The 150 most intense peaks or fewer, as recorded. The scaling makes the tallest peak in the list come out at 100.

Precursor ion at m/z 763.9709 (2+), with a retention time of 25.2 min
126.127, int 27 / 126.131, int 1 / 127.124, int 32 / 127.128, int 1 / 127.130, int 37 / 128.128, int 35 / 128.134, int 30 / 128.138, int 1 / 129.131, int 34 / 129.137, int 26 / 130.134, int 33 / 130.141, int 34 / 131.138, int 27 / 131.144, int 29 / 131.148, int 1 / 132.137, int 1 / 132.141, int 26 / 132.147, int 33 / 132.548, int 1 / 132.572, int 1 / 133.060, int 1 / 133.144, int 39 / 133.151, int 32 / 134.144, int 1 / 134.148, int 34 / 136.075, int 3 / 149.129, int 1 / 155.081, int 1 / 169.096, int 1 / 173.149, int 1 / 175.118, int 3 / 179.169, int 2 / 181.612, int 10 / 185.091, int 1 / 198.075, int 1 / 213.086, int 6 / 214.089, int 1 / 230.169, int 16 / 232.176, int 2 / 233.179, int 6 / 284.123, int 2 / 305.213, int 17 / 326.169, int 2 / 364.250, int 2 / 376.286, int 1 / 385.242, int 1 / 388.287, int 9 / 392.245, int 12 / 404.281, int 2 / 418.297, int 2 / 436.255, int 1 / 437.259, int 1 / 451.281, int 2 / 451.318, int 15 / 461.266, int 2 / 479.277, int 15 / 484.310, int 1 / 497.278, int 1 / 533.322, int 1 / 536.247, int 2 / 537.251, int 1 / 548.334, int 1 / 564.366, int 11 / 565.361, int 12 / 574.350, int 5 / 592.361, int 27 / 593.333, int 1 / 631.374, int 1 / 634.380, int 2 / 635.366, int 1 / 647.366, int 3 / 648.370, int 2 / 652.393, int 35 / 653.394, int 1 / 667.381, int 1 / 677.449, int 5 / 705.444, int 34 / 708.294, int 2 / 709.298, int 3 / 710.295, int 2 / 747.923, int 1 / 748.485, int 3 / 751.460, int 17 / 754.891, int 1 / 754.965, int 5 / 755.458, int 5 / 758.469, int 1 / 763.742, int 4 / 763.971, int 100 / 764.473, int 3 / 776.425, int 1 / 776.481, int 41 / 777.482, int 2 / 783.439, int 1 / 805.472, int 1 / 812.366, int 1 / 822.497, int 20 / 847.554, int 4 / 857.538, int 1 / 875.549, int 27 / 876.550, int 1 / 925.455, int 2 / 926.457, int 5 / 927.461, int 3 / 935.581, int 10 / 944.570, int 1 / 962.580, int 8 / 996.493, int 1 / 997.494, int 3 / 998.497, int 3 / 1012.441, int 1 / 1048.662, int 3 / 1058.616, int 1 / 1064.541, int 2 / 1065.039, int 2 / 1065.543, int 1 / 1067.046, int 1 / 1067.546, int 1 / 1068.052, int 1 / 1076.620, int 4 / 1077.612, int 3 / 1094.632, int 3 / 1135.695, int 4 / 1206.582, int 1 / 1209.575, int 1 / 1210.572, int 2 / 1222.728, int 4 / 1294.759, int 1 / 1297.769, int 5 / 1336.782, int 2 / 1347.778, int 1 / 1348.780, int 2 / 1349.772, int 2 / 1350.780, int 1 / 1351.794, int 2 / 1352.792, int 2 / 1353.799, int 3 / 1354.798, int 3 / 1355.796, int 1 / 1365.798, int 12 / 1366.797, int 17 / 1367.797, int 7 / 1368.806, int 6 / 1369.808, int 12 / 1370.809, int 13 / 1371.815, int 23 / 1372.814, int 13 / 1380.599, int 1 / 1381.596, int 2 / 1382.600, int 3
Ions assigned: 451.318 y1 | 565.361 y2 | 652.393 y3 | 751.460 y4 | 822.497 y5 | 935.581 y6 | 1048.662 y7 | 1135.695 y8 | 392.245 b1 | 479.277 b2 | 592.361 b3 | 705.444 b4 | 776.481 b5 | 875.549 b6 | 962.580 b7 | 1076.620 b8 | 548.334 y2-NH3 | 634.380 y3-H2O | 635.366 y3-NH3 | 805.472 y5-NH3 | 461.266 b2-H2O | 574.350 b3-H2O | 758.469 b5-H2O | 857.538 b6-H2O | 944.570 b7-H2O | 1058.616 b8-H2O | 364.250 a1 | 451.281 a2 | 564.366 a3 | 677.449 a4 | 748.485 a5 | 847.554 a6 | 754.965 precursor-H2O++ | 755.458 precursor-NH3++ | 763.971 precursor++ | 385.242 SLLA internal | 305.213 whole tag | 126.127 reporter | 126.131 reporter | 127.124 reporter | 127.128 reporter | 127.130 reporter | 128.128 reporter | 128.134 reporter | 128.138 reporter | 129.131 reporter | 129.137 reporter | 130.134 reporter | 130.141 reporter | 131.138 reporter | 131.144 reporter | 131.148 reporter | 132.137 reporter | 132.141 reporter | 132.147 reporter | 133.144 reporter | 133.151 reporter | 134.144 reporter | 134.148 reporter | 653.394 y3 isotope | 764.473 precursor++ isotope | 777.482 b5 isotope | 876.550 b6 isotope
Best hit: (+304.21)-SSLLAVSNK(+304.21)
Probability correct: 99%
Modified residues: a TMTpro tag on the N-terminus and a TMTpro tag on K9
Calculated mass: 1525.9325 Da
Precursor error: -3.4 ppm
Backbone bonds with an ion: 8 of 8
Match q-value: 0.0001
Neutral mass: 1525.927 Da

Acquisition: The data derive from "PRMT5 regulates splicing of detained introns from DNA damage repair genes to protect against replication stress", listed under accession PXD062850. Organism of origin: Homo sapiens. The study asks why Merkel cell carcinoma cells are sensitive to PRMT5 inhibition. Cells were treated with a PRMT5 inhibitor for 4, 8 or 12 days and profiled by multiplexed TMT proteomics, alongside CRISPR screening and transcriptome analysis of detained intron splicing. Sample details: material: Merkel cell carcinoma cells. The peptides result from digestion with trypsin. Acquisition: HCD on Orbitrap Eclipse.